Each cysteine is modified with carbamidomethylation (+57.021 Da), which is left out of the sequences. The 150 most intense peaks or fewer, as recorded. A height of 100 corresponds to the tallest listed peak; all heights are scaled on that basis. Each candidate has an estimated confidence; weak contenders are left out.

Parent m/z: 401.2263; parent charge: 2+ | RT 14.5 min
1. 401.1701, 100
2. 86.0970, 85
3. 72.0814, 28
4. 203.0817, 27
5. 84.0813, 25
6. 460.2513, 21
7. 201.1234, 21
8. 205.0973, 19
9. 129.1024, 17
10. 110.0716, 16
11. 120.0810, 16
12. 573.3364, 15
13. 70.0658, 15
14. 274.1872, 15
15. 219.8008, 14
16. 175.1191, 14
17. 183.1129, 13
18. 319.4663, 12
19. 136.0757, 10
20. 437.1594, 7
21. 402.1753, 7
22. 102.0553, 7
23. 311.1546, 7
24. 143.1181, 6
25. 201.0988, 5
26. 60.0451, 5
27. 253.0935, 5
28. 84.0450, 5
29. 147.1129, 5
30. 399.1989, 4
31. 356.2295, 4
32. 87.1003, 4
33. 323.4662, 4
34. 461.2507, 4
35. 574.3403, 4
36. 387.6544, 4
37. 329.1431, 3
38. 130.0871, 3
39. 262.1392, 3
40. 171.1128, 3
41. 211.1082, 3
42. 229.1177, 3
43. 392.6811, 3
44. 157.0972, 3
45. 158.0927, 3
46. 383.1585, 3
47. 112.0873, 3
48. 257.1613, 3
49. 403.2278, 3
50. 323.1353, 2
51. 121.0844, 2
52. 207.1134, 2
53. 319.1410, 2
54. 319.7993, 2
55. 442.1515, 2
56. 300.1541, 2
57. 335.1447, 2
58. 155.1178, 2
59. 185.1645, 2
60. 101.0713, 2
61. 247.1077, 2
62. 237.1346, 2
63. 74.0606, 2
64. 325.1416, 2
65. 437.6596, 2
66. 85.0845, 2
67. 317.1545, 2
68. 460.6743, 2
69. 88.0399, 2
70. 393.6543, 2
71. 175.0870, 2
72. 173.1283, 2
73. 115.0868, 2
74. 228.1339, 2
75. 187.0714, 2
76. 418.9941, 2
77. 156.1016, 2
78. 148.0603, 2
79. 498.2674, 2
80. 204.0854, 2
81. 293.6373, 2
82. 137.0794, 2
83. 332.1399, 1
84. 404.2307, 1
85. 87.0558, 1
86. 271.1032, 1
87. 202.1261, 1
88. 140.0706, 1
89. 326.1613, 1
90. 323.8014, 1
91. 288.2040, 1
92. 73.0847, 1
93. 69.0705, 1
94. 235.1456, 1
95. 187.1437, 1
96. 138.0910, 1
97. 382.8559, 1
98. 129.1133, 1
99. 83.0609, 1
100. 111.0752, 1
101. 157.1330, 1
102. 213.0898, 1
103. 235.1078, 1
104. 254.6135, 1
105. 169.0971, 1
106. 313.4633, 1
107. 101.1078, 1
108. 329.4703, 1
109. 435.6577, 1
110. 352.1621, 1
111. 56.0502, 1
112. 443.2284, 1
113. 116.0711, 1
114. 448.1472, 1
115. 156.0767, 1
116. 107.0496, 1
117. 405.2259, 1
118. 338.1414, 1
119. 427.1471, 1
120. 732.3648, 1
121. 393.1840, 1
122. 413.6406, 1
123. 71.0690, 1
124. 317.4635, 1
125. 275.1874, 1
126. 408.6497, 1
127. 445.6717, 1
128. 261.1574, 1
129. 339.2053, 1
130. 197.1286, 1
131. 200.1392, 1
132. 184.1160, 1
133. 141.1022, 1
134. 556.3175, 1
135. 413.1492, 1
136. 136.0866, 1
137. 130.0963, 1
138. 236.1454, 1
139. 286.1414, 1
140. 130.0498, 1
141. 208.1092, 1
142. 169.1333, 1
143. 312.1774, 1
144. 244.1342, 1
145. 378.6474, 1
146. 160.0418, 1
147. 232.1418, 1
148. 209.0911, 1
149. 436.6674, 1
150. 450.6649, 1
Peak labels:
y1 +R	175.1191
y2 +V	274.1872
y3 +E	403.2278
y4 +G	460.2513
y5 +L	573.3364
b2 +EV	229.1177
y1-NH3	158.0927
y2-NH3	257.1613
y4-NH3	443.2284
b2-H2O	211.1082
a1	102.0553
a2	201.1234
int. GEV	286.1414
int. LGE	300.1541
V immonium	72.0814
E-H2O immonium	84.0450
L/I immonium	86.0970
R-NH3 immonium	112.0873
R immonium	129.1133
V immonium isotope	73.0847
L/I immonium isotope	87.1003
a2 isotope	202.1261
y2 isotope	275.1874
y3 isotope	404.2307
y4 isotope	461.2507
y5 isotope	574.3403
Putative peptide: EVLGEVR
Estimated probability: 0.99
Modified residues: none; Chemical formula: C34H60N10O12; Calculated monoisotopic mass: 800.4392 Da; Precursor error: -1.5 ppm; Share of listed intensity explained: 33%; Cleavages seen: 5 of 6; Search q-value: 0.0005; Precursor neutral mass: 800.438 Da

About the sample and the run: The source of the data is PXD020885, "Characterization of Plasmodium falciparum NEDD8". Derived from Saccharomyces cerevisiae. Conditions of this sample: strain: BY4741; material: anti-HA immunoprecipitate of cell lysate; genotype: rub1 deletion expressing HA-tagged yeast Rub1; treatment: anti-HA immunoprecipitation; medium: YPD; extract: in-gel tryptic digest. Protein cleavage by trypsin. Spectra were recorded on Q Exactive HF using HCD fragmentation.